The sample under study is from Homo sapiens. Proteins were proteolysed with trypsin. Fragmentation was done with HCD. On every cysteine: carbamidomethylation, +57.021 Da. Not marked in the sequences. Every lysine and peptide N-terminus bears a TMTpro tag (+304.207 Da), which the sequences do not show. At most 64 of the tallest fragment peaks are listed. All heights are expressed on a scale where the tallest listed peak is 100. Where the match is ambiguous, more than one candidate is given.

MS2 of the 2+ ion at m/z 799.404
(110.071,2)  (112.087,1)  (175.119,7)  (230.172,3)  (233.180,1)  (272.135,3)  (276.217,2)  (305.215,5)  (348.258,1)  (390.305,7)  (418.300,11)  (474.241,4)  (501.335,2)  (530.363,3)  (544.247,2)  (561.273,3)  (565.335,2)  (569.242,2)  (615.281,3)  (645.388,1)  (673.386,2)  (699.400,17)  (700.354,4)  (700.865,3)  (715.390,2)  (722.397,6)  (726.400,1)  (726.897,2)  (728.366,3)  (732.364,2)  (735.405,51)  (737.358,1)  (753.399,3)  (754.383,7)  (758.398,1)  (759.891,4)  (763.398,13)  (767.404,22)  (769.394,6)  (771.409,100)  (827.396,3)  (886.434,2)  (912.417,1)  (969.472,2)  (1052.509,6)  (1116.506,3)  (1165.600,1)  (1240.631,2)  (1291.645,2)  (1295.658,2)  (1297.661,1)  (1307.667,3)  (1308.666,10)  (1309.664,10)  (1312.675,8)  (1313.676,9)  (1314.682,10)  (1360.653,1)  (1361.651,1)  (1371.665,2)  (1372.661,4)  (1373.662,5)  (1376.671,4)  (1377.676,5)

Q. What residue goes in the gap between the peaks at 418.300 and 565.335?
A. Observed difference: 147.035. Matching residue: methionine (M) with oxidation. Residue mass: 147.035.

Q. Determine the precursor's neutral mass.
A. 1596.793 Da, which is the difference m/z − 1.00728 multiplied by 2.

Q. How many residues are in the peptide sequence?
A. Length: 11 residues.

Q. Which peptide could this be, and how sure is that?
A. LM[Oxidation]M[Oxidation]DPLSGQNR [firm]

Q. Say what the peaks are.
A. 175.12 [y(1)], 474.24 [y(4)], 561.27 [y(5)], 771.41 [y(7)], 886.43 [y(8)], 418.30 [b(1)], 565.34 [b(2)], 827.40 [b(4)], 272.14 [y(2)-17], 544.25 [y(5)-17], 753.40 [y(7)-18], 754.38 [y(7)-17], 969.47 [y(9)-64], 1116.51 [y(10)-64], 501.34 [b(2)-64], 763.40 [b(4)-64], 1291.65 [b(9)-18], 390.31 [a(1)], 767.40 [precursor-64^2], 112.09 [Imm-R-17], 305.22 [cleaved tag]

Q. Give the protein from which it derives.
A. Heterogeneous nuclear ribonucleoprotein R (HNRNPR, O43390), residues 196 to 206.

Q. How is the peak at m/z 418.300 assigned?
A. m/z 418.300 is due to b(1), that is, the first residue (L), charge 1+.

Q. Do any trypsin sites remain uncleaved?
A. The peptide contains none.

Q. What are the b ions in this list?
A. b1, b2 and b4.